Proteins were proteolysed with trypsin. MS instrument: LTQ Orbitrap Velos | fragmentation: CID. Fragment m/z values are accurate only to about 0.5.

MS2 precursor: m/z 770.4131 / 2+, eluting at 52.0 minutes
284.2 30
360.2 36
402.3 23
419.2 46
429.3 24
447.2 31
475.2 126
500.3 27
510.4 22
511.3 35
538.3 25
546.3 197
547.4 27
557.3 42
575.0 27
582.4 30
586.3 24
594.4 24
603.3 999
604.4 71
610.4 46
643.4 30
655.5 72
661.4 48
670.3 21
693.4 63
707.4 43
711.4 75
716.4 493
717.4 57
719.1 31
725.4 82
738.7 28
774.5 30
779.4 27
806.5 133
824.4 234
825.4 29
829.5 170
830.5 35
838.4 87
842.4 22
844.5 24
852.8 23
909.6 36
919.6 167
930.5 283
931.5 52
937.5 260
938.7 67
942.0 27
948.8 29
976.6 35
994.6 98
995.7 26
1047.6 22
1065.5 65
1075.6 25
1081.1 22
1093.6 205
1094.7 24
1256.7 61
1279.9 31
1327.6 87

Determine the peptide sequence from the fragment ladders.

The 2+ precursor ion, m/z 770.4131, has neutral mass 1538.812 Da.

Reading the y ions from the C-terminus, with water plus a proton (19.018) as the start:
y? 360.2: +341.2 = residues not identified by this step
y? 475.2: +115.0 = perhaps D
y? 546.3: +71.1 = A
y? 603.3: +57.0 = G
y? 716.4: +113.1 = L/I
y? 829.5: +113.1 = L/I
y? 930.5: +101.0 = T
y? 1093.6: +163.1 = Y
y? 1256.7: +163.1 = Y
y? 1327.6: +70.9 = A
From the final y ion to the whole peptide (MH+): 212.2 = a gap that may be D + P, or L/I + V (this step gives no order)

With a proton (1.007) as the starting point, the b ladder from the N-terminus reads:
b? 284.2: +283.2 = a gap that may be P + W (this step gives no order)
b? 447.2: +163.0 = Y
b? 610.4: +163.2 = Y
b? 711.4: +101.0 = T
b? 824.4: +113.0 = L/I
b? 937.5: +113.1 = L/I
b? 994.6: +57.1 = G
b? 1065.5: +70.9 = A

From these steps alone: {212.2}AYYTLLGA{115.0}{341.2}. Each L may be isoleucine.

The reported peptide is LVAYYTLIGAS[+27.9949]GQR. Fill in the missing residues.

LV weighs 212.152, for the gap of 212.2.
S[+27.9949] weighs 115.027, for the gap of 115.0.
GQR weighs 341.181, for the gap of 341.2.
Total: 1538.809 Da calculated, 1538.812 Da from the precursor.

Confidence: strong
Interpreted peaks:
b3: 284.2
y3: 360.2
a4: 419.2
b4-H2O: 429.3
b4: 447.2
y4: 475.2
y5: 546.3
a5: 582.4
y6-NH3: 586.3
y6: 603.3
y6 isotope: 604.4
b5: 610.4
b6-H2O: 693.4
b6: 711.4
y7: 716.4
y7 isotope: 717.4
b7-H2O: 806.5
b7: 824.4
b7 isotope: 825.4
y8: 829.5
y8 isotope: 830.5
a8: 909.6
b8-H2O: 919.6
y9: 930.5
y9 isotope: 931.5
b8: 937.5
b8 isotope: 938.7
b9-H2O: 976.6
b9: 994.6
b9 isotope: 995.7
b10-H2O: 1047.6
b10: 1065.5
y10-H2O: 1075.6
y10: 1093.6
y10 isotope: 1094.7
y11: 1256.7
y12: 1327.6